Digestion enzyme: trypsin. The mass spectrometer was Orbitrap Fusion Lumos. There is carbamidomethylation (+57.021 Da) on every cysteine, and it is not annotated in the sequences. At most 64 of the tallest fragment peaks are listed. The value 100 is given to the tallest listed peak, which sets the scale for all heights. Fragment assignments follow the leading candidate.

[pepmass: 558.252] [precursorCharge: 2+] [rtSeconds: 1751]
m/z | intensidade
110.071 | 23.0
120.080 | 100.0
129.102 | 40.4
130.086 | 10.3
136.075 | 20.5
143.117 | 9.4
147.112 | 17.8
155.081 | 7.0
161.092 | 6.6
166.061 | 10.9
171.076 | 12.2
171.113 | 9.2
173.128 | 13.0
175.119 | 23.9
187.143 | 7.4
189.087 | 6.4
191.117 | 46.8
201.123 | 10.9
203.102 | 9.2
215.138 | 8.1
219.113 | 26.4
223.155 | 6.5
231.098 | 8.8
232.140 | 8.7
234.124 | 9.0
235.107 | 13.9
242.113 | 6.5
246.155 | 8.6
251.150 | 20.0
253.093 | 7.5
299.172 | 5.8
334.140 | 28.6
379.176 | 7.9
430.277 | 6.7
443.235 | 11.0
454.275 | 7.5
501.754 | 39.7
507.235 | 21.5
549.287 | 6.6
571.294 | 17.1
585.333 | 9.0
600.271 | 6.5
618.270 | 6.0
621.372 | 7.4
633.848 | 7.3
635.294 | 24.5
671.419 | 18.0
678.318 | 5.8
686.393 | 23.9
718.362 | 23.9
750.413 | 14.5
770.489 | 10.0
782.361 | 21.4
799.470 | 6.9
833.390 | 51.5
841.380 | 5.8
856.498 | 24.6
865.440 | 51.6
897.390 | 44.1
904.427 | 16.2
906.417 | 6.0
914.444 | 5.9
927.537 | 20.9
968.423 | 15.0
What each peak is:
120.080	imm(F)
175.119	y1
191.117	a2
219.113	b2
232.140	y2
334.140	b3
379.176	y3
443.235	y4-CH4SO
507.235	y4
571.294	y5-CH4SO
618.270	y5-NH3
635.294	y5
718.362	y6-CH4SO
782.361	y6
833.390	y7-CH4SO
897.390	y7
904.427	y8-CH4SO
968.423	y8
Candidate sequences:
  FADFQQM(+15.99)GR [99%]
PTMs: oxidation on M7; Molecular formula: C48H70N14O15S; Calculated mass: 1114.4866 Da; Matched intensity: 45%; Backbone bonds with an ion: 8 of 8